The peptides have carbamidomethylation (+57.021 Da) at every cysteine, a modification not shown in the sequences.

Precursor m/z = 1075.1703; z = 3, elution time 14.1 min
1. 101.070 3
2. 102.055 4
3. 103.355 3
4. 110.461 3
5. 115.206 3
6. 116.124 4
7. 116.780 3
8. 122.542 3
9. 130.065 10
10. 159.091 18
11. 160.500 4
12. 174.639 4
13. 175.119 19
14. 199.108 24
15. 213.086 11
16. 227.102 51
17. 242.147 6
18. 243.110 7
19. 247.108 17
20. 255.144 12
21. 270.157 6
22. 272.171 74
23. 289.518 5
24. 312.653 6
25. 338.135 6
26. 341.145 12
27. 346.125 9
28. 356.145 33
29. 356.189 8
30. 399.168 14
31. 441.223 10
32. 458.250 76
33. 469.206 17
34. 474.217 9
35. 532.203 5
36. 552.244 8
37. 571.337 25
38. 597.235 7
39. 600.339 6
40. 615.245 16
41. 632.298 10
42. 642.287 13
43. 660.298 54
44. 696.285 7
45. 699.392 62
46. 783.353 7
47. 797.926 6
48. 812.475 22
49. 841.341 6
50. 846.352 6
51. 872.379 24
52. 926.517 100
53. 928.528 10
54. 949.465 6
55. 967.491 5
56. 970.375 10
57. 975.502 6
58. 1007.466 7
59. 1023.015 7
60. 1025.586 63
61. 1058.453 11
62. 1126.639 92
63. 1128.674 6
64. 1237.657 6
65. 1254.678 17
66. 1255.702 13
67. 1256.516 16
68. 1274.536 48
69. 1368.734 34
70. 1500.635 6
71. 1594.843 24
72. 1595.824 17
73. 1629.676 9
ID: KSEEWPDWSEPEEPENQTVNIQIWPR (near certain)
Modifications: none; Monoisotopic mass: 3222.4894 Da; Precursor mass error: -0.1 ppm; Share of listed intensity explained: 83%; Bonds covered: 18 of 25; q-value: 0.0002
Peak assignments: 175.119 [y1] | 272.171 [y2] | 458.250 [y3] | 571.337 [y4] | 699.392 [y5] | 812.475 [y6] | 926.517 [y7] | 1025.586 [y8] | 1126.639 [y9] | 1254.678 [y10] | 1368.734 [y11] | 1594.843 [y13] | 797.926 [y13^2] | 975.502 [y16^2] | 474.217 [b4] | 660.298 [b5] | 872.379 [b7] | 1058.453 [b8] | 1274.536 [b10] | 1500.635 [b12] | 1629.676 [b13] | 255.144 [y2-NH3] | 441.223 [y3-NH3] | 1237.657 [y10-NH3] | 199.108 [b2-NH3] | 642.287 [b5-H2O] | 1256.516 [b10-H2O] | 632.298 [a5] | 213.086 [internal-PD] | 227.102 [internal-EP] | 242.147 [internal-IQ] | 243.110 [internal-NQ] | 338.135 [internal-EPE-H2O] | 341.145 [internal-PEN] | 346.125 [internal-SEE] | 356.145 [internal-EPE] | 399.168 [internal-WPD] | 469.206 [internal-PENQ] | 532.203 [internal-SEEW] | 696.285 [internal-PEEPEN] | 101.070 [imm(Q)] | 102.055 [imm(E)] | 159.091 [imm(W)]

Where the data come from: Conditions of this sample: material: cells. Proteolytic enzyme: trypsin. Measurements were performed with Orbitrap Fusion Lumos as the instrument.